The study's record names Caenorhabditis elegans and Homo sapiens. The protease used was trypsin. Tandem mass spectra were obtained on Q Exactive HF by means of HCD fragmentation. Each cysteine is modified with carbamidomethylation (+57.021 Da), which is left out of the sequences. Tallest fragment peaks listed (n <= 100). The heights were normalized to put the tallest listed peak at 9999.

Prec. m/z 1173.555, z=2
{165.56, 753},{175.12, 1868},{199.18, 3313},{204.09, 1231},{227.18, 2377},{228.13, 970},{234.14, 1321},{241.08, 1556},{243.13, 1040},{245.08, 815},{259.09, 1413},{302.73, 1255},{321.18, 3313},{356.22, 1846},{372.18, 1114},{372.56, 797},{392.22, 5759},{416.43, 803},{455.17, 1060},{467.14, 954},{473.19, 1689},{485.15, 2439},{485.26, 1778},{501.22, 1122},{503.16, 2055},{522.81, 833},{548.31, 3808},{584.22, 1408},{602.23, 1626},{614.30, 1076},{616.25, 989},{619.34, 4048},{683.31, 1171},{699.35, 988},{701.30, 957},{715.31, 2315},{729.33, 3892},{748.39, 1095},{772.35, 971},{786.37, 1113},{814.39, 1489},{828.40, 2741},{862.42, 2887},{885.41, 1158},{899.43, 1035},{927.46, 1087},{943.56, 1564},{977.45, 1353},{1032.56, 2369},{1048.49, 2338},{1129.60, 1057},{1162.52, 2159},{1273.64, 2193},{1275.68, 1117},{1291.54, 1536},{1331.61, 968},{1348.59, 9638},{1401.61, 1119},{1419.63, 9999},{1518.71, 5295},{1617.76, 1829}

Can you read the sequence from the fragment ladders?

Precursor neutral mass is 2345.095 Da (m/z 1173.555, charge state 2+).

y ladder from the C-terminus, baseline water + proton = 19.018:
y2 234.14: +215.12 = perhaps K + S (order unknown)
y3 321.18: +87.04 = S
y4 392.22: +71.04 = A
y? 548.31: +156.09 = perhaps R, or G + V (order unknown)
y? 619.34: +71.03 = A
y? 748.39: +129.05 = E
y? 862.42: +114.03 = N
y? 977.45: +115.03 = D
y? 1048.49: +71.04 = A
y? 1162.52: +114.03 = N
y? 1348.59: +186.07 = perhaps W, or A + D, or E + G (order unknown)
y? 1419.63: +71.04 = A
y? 1518.71: +99.08 = V
y? 1617.76: +99.05 = V
MH+ exceeds the last y ion by 728.34, corresponding to a gap of unknown composition

In the b series, reading runs from the N-terminus and begins at a proton (1.007):
b2 227.18: +226.17 = possibly L/I + L/I
b3 356.22: +129.04 = E
b4 485.26: +129.04 = E
b5 614.30: +129.04 = E
b6 729.33: +115.03 = D
b7 828.40: +99.07 = V
b8 927.46: +99.06 = V

So far the sequence reads <226.17>EEEDVVA<186.07>NADNEA<156.09>AS<215.12>, with masses in place of the unread parts.

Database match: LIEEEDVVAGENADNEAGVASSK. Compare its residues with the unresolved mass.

LI weighs 226.168, for the gap of 226.17.
GE weighs 186.064, for the gap of 186.07.
GV weighs 156.090, for the gap of 156.09.
SK weighs 215.127, for the gap of 215.12.
Its calculated mass is 2345.087 Da, and the precursor gives 2345.095.

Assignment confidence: 0.99
Assigned peaks: 234.14 (y2), 321.18 (y3), 392.22 (y4), 548.31 (y6), 619.34 (y7), 748.39 (y8), 862.42 (y9), 977.45 (y10), 1048.49 (y11), 1162.52 (y12), 1348.59 (y14), 1419.63 (y15), 1518.71 (y16), 1617.76 (y17), 227.18 (b2), 356.22 (b3), 485.26 (b4), 614.30 (b5), 729.33 (b6), 828.40 (b7), 927.46 (b8), 1401.61 (y15-H2O), 199.18 (a2), 228.13 (int. VAG), 241.08 (int. EE-H2O), 243.13 (int. IE), 245.08 (int. ED), 259.09 (int. EE), 372.18 (int. IEE), 473.19 (int. EEDV), 501.22 (int. IEEE), 503.16 (int. EEED)